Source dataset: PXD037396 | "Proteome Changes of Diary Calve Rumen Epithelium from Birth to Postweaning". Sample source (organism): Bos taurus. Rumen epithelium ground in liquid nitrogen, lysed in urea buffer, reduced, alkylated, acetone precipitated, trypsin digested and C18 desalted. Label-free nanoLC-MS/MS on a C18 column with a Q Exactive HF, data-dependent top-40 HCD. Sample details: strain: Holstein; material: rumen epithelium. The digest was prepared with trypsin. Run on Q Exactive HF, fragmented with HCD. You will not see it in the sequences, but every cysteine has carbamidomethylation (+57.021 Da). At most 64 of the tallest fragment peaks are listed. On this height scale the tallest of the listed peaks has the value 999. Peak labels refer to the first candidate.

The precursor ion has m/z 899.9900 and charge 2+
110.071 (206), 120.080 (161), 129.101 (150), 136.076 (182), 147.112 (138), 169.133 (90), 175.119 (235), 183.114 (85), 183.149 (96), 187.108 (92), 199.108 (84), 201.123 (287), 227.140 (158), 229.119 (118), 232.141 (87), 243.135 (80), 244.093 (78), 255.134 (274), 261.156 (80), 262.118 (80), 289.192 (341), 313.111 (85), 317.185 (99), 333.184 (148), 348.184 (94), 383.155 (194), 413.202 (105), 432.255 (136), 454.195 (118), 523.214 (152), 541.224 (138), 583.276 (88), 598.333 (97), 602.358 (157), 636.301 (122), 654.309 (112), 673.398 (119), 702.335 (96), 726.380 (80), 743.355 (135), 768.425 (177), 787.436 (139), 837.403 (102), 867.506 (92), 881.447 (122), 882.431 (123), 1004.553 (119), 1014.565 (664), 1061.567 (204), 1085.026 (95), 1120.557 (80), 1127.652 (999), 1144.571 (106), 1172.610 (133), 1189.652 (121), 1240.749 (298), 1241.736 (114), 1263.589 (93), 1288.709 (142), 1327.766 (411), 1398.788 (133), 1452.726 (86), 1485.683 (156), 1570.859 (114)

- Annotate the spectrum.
  175.12,y1+
232.14,y2+
333.18,y3+
432.26,y4+
602.36,y6+
673.40,y7+
787.44,y8+
1014.57,y10+
1127.65,y11+
1240.75,y12+
1327.77,y13+
1398.79,y14+
1570.86,y16+
229.12,b2+
383.16,b4-H2O+
454.20,b5-H2O+
541.22,b6-H2O+
654.31,b7-H2O+
201.12,a2+
244.09,internal GDA

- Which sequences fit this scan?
  EVGDASILINNAGIVTGR
Conf.: near certain, 99%

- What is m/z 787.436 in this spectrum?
  m/z 787.436 is due to y8+, that is, the last 8 residues (NAGIVTGR), charge 1+.